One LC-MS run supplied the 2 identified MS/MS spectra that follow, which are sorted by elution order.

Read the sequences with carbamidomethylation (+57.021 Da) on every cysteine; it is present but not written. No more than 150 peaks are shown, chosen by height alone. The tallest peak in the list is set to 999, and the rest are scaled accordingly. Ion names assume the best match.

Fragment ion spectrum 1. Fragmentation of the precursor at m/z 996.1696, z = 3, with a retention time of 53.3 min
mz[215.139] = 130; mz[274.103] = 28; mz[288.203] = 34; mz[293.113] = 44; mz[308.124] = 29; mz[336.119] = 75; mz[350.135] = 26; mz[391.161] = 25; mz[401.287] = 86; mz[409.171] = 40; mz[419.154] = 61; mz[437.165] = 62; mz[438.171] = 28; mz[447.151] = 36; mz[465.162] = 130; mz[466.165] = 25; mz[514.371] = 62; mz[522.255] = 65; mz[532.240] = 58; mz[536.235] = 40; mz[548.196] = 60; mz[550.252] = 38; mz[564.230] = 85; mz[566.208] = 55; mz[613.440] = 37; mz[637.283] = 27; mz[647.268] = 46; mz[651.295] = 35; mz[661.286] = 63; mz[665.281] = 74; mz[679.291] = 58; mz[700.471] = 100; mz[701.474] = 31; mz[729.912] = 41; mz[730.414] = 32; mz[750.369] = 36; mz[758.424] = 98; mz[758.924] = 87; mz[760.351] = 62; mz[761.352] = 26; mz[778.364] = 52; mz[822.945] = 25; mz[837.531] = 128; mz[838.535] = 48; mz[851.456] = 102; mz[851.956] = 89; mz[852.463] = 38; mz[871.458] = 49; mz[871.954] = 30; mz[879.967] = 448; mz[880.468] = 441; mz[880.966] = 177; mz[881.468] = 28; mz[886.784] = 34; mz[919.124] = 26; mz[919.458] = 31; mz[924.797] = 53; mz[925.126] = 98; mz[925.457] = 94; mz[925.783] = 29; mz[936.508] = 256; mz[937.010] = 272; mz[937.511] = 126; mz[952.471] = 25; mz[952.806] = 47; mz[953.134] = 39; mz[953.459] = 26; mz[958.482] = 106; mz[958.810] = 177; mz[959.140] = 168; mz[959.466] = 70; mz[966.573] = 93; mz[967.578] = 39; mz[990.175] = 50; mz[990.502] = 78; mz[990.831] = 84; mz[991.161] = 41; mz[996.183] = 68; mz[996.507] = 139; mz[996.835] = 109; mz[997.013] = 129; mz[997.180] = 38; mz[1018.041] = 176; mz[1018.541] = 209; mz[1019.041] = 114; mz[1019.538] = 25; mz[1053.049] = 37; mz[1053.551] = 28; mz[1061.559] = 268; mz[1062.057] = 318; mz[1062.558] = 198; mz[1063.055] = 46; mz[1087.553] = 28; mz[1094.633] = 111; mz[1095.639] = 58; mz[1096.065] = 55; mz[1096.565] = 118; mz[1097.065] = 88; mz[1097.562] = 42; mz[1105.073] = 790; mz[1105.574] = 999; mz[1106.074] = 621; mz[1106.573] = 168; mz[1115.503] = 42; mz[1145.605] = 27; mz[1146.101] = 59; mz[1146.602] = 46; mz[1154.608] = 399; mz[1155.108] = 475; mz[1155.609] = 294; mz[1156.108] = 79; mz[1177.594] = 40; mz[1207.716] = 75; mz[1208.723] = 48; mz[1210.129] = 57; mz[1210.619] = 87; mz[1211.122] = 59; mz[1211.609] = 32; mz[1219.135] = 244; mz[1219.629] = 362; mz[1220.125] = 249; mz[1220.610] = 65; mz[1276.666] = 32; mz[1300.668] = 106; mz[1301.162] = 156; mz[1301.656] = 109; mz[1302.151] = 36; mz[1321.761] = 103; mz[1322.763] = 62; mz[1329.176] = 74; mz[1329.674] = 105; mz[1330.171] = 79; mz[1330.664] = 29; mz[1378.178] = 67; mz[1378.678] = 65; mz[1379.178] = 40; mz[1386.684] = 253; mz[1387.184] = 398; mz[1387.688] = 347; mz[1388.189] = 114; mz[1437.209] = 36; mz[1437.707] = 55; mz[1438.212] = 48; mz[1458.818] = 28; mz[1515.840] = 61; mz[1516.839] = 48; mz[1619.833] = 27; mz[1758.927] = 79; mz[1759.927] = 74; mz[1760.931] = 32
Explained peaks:
288.203,y2 +IR
401.287,y3 +L
514.371,y4 +I
613.440,y5 +V
700.471,y6 +S
837.531,y7 +H
966.573,y8 +E
1094.633,y9 +Q
1207.716,y10 +L
1321.761,y11 +N
1458.818,y12 +H
729.912,y12^2
1515.840,y13 +G
758.424,y13^2
822.945,y14^2 +E
851.456,y15^2 +G
1758.927,y16 +G
879.967,y16^2
936.508,y17^2 +I
1018.041,y18^2 +Y
1061.559,y19^2 +S
1105.073,y20^2 +S
1154.608,y21^2 +V
1219.135,y22^2 +E
1300.668,y23^2 +Y
1329.176,y24^2 +G
1386.684,y25^2 +N[+0.9840]
924.797,y25^3
1437.209,y26^2 +T
958.482,y26^3
215.139,b2 +LT
550.252,b5 +N[+0.9840]GY
679.291,b6 +E
778.364,b7 +V
871.458,y16-17^2
1053.049,y19-17^2
1096.065,y20-18^2
1096.565,y20-17^2
1145.605,y21-18^2
1146.101,y21-17^2
1210.129,y22-18^2
1378.178,y25-17^2
532.240,b5-18
661.286,b6-18
760.351,b7-18
522.255,a5
651.295,a6
750.369,a7
990.175,precursor-18^3
996.183,precursor^3
274.103,int. TN[+0.9840]G
293.113,int. YE
336.119,int. N[+0.9840]GY
350.135,int. GYE
437.165,int. TN[+0.9840]GY
438.171,int. EGHN
465.162,int. N[+0.9840]GYE
466.165,int. N[+0.9840]GYE isotope
701.474,y6 isotope
730.414,y12^2 isotope
758.924,y13^2 isotope
761.352,b7-18 isotope
838.535,y7 isotope
851.956,y15^2 isotope
852.463,y15^2 2nd isotope
871.954,y16-17^2 isotope
880.468,y16^2 isotope
880.966,y16^2 2nd isotope
881.468,y16^2 3rd isotope
925.126,y25^3 isotope
925.457,y25^3 2nd isotope
925.783,y25^3 3rd isotope
937.010,y17^2 isotope
937.511,y17^2 2nd isotope
958.810,y26^3 isotope
959.140,y26^3 2nd isotope
959.466,y26^3 3rd isotope
967.578,y8 isotope
990.502,precursor-18^3 isotope
990.831,precursor-18^3 2nd isotope
991.161,precursor-18^3 3rd isotope
996.507,precursor^3 isotope
996.835,precursor^3 2nd isotope
997.180,precursor^3 3rd isotope
1018.541,y18^2 isotope
1019.041,y18^2 2nd isotope
1019.538,y18^2 3rd isotope
1053.551,y19-17^2 isotope
1062.057,y19^2 isotope
1062.558,y19^2 2nd isotope
1063.055,y19^2 3rd isotope
1095.639,y9 isotope
1097.065,y20-17^2 isotope
1097.562,y20-17^2 2nd isotope
1105.574,y20^2 isotope
1106.074,y20^2 2nd isotope
1106.573,y20^2 3rd isotope
1146.602,y21-17^2 isotope
1155.108,y21^2 isotope
1155.609,y21^2 2nd isotope
1156.108,y21^2 3rd isotope
1208.723,y10 isotope
1210.619,y22-18^2 isotope
1211.122,y22-18^2 2nd isotope
1211.609,y22-18^2 3rd isotope
1219.629,y22^2 isotope
1220.125,y22^2 2nd isotope
1220.610,y22^2 3rd isotope
1301.162,y23^2 isotope
1301.656,y23^2 2nd isotope
1302.151,y23^2 3rd isotope
1322.763,y11 isotope
1329.674,y24^2 isotope
1330.171,y24^2 2nd isotope
1330.664,y24^2 3rd isotope
1378.678,y25-17^2 isotope
1379.178,y25-17^2 2nd isotope
1387.184,y25^2 isotope
1387.688,y25^2 2nd isotope
1388.189,y25^2 3rd isotope
1437.707,y26^2 isotope
1438.212,y26^2 2nd isotope
1516.839,y13 isotope
1759.927,y16 isotope
1760.931,y16 2nd isotope
Top candidate: LTN[+0.9840]GYEVSSYIGGEGHNLQEHSVILIR
Chance of being right: 99%
Other possibilities: none

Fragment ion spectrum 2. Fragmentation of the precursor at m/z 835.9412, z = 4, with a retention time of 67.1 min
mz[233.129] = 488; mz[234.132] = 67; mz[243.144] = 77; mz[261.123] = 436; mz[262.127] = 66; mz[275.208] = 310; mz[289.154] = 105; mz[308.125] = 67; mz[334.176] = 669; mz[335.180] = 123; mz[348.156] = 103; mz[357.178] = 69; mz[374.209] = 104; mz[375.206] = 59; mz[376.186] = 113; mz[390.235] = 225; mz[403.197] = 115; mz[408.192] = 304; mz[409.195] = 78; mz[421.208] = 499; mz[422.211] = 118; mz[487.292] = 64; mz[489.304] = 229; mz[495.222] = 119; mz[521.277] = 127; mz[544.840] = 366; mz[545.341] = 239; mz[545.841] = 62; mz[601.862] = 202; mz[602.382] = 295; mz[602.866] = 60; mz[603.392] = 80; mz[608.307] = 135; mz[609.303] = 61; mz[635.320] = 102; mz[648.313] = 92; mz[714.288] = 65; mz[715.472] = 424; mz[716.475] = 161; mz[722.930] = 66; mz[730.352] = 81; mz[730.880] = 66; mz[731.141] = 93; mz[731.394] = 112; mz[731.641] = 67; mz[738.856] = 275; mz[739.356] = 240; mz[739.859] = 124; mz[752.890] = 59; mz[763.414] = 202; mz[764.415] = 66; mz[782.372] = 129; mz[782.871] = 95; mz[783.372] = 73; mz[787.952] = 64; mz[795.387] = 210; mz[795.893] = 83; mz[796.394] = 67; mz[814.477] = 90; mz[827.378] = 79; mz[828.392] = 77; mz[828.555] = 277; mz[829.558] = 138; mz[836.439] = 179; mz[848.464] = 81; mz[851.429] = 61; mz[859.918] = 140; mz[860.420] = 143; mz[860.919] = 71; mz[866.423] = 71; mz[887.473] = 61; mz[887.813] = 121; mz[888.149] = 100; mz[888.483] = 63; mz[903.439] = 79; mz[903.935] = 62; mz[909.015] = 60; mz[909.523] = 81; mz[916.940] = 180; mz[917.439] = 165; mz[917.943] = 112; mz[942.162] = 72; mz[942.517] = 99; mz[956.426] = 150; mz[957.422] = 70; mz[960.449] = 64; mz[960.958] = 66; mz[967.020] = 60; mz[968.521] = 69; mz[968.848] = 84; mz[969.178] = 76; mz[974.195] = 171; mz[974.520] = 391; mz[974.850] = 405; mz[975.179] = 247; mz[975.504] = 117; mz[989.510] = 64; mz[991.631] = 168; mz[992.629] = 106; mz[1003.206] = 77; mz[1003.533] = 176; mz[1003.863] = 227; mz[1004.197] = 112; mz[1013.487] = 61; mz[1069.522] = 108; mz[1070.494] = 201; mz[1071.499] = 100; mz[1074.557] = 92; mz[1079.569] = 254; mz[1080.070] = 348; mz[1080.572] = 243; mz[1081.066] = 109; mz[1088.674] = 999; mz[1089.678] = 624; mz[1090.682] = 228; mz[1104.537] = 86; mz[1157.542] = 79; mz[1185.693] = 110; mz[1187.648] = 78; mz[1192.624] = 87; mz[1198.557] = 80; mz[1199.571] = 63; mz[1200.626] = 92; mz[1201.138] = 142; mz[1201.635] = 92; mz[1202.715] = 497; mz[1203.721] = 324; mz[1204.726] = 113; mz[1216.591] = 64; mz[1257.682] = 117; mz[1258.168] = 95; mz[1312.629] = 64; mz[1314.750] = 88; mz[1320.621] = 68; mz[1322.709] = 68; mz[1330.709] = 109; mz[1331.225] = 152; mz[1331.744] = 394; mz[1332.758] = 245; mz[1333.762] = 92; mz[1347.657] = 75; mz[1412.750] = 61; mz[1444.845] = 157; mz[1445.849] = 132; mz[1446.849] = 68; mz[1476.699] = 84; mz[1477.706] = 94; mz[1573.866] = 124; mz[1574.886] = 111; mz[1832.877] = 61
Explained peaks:
275.208,y2 +KK
390.235,y3 +D
489.304,y4 +V
602.382,y5 +L
715.472,y6 +L
828.555,y7 +I
991.631,y8 +Y
1088.674,y9 +P
544.840,y9^2
1202.715,y10 +N
601.862,y10^2
1331.744,y11 +E
1444.845,y12 +L
722.930,y12^2
1573.866,y13 +E
909.015,y16^2 +GSV
1079.569,y19^2 +PEN[+0.9840]
1200.626,y21^2 +NK
1330.709,y23^2 +FI
887.473,y23^3
974.195,y25^3 +PY
1003.206,y26^3 +S
334.176,b3 +GYL
421.208,b4 +S
828.392,b7 +PYF
1185.693,y10-17
403.197,b4-18
782.372,b14-18^2
233.129,int. PY-28
243.144,int. NK
261.123,int. PY
348.156,int. SPY
357.178,int. LEN
374.209,int. PYI
375.206,int. FIN
408.192,int. PYF
487.292,int. PYIL
495.222,int. SPYF
521.277,int. PYFI
635.320,int. PYFIN
763.414,int. PYFINK
234.132,int. PY-28 isotope
262.127,int. PY isotope
335.180,b3 isotope
409.195,int. PYF isotope
422.211,b4 isotope
545.341,y9^2 isotope
545.841,y9^2 2nd isotope
603.392,y5 isotope
716.475,y6 isotope
764.415,int. PYFINK isotope
782.871,b14-18^2 isotope
783.372,b14-18^2 2nd isotope
829.558,y7 isotope
887.813,y23^3 isotope
888.149,y23^3 2nd isotope
888.483,y23^3 3rd isotope
909.523,y16^2 isotope
974.520,y25^3 isotope
974.850,y25^3 2nd isotope
975.179,y25^3 3rd isotope
992.629,y8 isotope
1003.533,y26^3 isotope
1003.863,y26^3 2nd isotope
1004.197,y26^3 3rd isotope
1080.070,y19^2 isotope
1080.572,y19^2 2nd isotope
1081.066,y19^2 3rd isotope
1089.678,y9 isotope
1090.682,y9 2nd isotope
1201.138,y21^2 isotope
1201.635,y21^2 2nd isotope
1203.721,y10 isotope
1204.726,y10 2nd isotope
1331.225,y23^2 isotope
1332.758,y11 isotope
1333.762,y11 2nd isotope
1445.849,y12 isotope
1446.849,y12 2nd isotope
1574.886,y13 isotope
Top candidate: GYLSPYFINKPEN[+0.9840]GSVELENPYILLVDKK
Chance of being right: 98%
Other possibilities: none

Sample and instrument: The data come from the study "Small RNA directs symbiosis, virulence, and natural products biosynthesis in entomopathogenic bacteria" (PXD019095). Sample source (organism): Photorhabdus laumondii. Digestion of the proteins employed trypsin. Instrument of acquisition: Q Exactive.